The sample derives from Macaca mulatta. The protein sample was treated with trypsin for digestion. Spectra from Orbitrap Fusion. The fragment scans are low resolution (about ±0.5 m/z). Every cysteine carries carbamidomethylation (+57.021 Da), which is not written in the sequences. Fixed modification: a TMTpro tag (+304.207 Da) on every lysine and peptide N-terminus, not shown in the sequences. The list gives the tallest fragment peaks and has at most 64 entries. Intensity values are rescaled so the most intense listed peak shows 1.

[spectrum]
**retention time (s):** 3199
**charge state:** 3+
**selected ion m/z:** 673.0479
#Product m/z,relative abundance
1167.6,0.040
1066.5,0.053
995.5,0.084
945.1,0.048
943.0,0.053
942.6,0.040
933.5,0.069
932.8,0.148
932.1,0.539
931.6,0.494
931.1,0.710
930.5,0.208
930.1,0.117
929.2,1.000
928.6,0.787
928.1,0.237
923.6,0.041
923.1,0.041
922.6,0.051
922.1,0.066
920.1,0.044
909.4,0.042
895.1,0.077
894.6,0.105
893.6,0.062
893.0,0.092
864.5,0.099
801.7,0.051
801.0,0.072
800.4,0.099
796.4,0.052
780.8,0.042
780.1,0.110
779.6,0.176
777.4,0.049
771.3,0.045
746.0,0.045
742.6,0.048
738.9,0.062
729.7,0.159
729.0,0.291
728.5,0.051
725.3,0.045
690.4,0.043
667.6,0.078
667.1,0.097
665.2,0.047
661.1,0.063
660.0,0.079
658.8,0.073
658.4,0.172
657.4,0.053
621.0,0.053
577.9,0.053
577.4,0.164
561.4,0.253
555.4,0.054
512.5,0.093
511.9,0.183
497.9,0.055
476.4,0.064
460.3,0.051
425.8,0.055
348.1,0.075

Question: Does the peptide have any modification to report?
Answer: No reportable modification.

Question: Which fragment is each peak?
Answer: 460.3 = y4 | 561.4 = y5 +T | 690.4 = y6 +E | 777.4 = y7 +S | 864.5 = y8 +S | 995.5 = y9 +M | 1066.5 = y10 +A | 1167.6 = y11 +T | 800.4 = y12++ +K | 511.9 = b4++ | 577.4 = b5++ +M | 621.0 = b6++ +S | 729.0 = b8++ +SE | 779.6 = b9++ +T | 922.1 = b12++ +PTS | 667.1 = p-H2O+++

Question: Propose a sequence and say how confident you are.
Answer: LKTAMSSETPTSR
Confidence: firm
Next best: none

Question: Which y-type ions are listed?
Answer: y4, y5, y6, y7, y8, y9, y10, y11 and y12.

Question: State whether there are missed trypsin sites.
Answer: No cut occurred after K2, so the count is 1.